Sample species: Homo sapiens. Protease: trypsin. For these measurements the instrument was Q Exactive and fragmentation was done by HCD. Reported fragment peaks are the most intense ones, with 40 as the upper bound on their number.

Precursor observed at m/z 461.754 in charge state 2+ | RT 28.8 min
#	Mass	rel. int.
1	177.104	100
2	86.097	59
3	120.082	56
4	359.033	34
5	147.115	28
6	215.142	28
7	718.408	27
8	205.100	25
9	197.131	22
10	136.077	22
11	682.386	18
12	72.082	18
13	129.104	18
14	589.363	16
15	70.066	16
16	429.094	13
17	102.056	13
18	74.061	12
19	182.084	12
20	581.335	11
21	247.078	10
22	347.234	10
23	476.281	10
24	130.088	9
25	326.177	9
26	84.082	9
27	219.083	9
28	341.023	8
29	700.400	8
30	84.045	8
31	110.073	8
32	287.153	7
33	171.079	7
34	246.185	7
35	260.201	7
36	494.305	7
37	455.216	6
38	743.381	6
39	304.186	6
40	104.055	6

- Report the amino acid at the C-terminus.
  It is lysine (K).

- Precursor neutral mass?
  Taking the proton mass 1.00728 off the m/z and then multiplying by 2 gives 921.493 Da.

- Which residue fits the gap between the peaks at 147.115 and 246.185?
  The separation is 99.070, consistent with valine (V) at residue mass 99.068.

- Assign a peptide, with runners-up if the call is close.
  GFEIETVK 99%

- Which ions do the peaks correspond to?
  177.104: a2
86.097: immonium L/I
120.082: immonium F
147.115: y1
718.408: y6
205.100: b2
72.082: immonium V
129.104: y1-H2O
589.363: y5
102.056: immonium E
74.061: immonium T
347.234: y3
476.281: y4
130.088: y1-NH3
84.082: immonium K-NH3
700.400: y6-H2O
84.045: immonium E-H2O
246.185: y2

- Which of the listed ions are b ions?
  b2.